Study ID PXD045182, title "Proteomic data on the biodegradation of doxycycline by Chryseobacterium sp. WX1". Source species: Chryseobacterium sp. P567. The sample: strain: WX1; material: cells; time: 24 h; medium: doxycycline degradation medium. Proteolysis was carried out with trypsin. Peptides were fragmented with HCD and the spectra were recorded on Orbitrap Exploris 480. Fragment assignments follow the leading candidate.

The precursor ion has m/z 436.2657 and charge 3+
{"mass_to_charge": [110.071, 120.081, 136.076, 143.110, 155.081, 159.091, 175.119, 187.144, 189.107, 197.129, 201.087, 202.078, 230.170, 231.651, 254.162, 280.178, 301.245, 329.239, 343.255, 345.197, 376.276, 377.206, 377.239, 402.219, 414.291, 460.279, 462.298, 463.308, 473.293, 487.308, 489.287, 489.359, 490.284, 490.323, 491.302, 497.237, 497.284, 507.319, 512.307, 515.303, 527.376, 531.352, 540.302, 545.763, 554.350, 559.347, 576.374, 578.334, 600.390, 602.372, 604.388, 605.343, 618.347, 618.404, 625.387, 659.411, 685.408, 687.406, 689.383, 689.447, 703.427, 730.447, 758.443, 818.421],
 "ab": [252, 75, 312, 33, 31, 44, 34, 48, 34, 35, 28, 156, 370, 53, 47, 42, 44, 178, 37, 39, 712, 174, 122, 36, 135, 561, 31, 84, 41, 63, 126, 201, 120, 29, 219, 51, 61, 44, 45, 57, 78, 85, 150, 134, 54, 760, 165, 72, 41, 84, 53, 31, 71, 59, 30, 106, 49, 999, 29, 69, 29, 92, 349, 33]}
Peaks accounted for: 376.28 (y1) | 489.36 (y2) | 618.40 (y3) | 689.45 (y4) | 377.21 (b1) | 490.28 (b2) | 618.35 (b3) | 689.38 (b4) | 818.42 (b5) | 600.39 (y3-H2O) | 554.35 (b3-CH4SO) | 625.39 (b4-CH4SO) | 462.30 (a2) | 230.17 (cleaved tag)
Possible peptides: {"(tmt)-M(ox)IQAEIK(tmt)": "low", "(tmt)-M(ox)LQAEIK(tmt)": "low"}
These differ only by I and L, which have the same mass.